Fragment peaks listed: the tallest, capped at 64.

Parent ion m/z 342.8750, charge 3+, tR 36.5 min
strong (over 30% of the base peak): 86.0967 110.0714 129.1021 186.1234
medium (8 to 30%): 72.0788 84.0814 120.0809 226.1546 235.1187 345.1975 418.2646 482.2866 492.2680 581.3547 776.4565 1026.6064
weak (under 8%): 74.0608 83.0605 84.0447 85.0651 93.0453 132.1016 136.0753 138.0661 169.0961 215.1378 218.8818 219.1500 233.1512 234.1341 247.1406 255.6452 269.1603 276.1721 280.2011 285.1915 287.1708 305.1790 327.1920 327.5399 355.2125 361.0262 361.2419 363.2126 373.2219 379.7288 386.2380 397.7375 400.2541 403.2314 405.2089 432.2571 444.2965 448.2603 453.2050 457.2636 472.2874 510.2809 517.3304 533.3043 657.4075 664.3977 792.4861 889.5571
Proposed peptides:
  HPKFVGKTL (99%)
Mods: none; Chemical formula: C49H79N13O11; Calculated mass: 1025.6022 Da; Error: +0.9 ppm; Explained intensity: 76%
Marked peaks:
* 72.0788 = V immonium
* 74.0608 = T immonium
* 84.0814 = K-NH3 immonium
* 86.0967 = L/I immonium
* 110.0714 = H immonium
* 120.0809 = F immonium
* 132.1016 = y1
* 186.1234 = GK internal
* 215.1378 = y2-H2O
* 226.1546 = PK internal
* 233.1512 = y2
* 235.1187 = b2
* 255.6452 = b4^2+
* 269.1603 = GKT-H2O internal
* 276.1721 = KF internal
* 285.1915 = VGK internal
* 287.1708 = GKT internal
* 305.1790 = b5^2+
* 345.1975 = b3-H2O
* 361.2419 = y3
* 363.2126 = b3
* 373.2219 = PKF internal
* 386.2380 = VGKT internal
* 397.7375 = b7^2+
* 400.2541 = y4-H2O
* 418.2646 = y4
* 432.2571 = KFVG internal
* 448.2603 = b8^2+
* 472.2874 = PKFV internal
* 482.2866 = a4
* 492.2680 = b4-H2O
* 510.2809 = b4
* 517.3304 = y5
* 657.4075 = PKFVGK internal
* 664.3977 = y6
* 776.4565 = b7-H2O
* 792.4861 = y7
* 889.5571 = y8
* 1026.6064 = p

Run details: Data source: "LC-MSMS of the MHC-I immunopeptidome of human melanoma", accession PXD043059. The biological material was derived from Homo sapiens. Recorded for this sample: extract: MHC class I immunoprecipitated peptides. Peptides analyzed as is, no protease digest. Run on orbitrap.